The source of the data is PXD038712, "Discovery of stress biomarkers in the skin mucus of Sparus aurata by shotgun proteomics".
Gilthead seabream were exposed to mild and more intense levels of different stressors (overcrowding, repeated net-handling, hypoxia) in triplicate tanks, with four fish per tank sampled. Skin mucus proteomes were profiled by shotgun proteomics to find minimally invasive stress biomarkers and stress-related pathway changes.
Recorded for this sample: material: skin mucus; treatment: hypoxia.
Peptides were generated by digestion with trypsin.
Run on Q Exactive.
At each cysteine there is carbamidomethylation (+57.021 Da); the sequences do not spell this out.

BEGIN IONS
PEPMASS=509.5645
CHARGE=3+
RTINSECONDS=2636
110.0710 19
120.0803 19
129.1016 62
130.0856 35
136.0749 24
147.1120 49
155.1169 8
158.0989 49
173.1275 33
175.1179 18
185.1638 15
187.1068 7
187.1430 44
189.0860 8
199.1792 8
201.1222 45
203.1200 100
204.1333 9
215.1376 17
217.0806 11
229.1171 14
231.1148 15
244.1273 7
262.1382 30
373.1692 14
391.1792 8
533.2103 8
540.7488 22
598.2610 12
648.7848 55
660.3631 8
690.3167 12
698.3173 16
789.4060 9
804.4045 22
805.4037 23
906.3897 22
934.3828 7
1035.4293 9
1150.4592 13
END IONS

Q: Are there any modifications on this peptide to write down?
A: No, there is none to report.

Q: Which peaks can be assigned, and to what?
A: imm(F) (120.0803); y1-H2O (129.1016); y1-NH3 (130.0856); y1 (147.1120); int(VT-CO) (173.1275); int(TD-CO) (189.0860); int(VT) (201.1222); a2 (203.1200); int(TD) (217.0806); b2 (231.1148); y2-H2O (244.1273); y2 (262.1382); y3-H2O (373.1692); y3 (391.1792); y9++ (540.7488); y10++ (598.2610); y11++ (648.7848); y12++ (698.3173)

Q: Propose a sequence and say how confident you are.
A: MVTDAERFADEDK
Reliability: high, 99%

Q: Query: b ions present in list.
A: b2.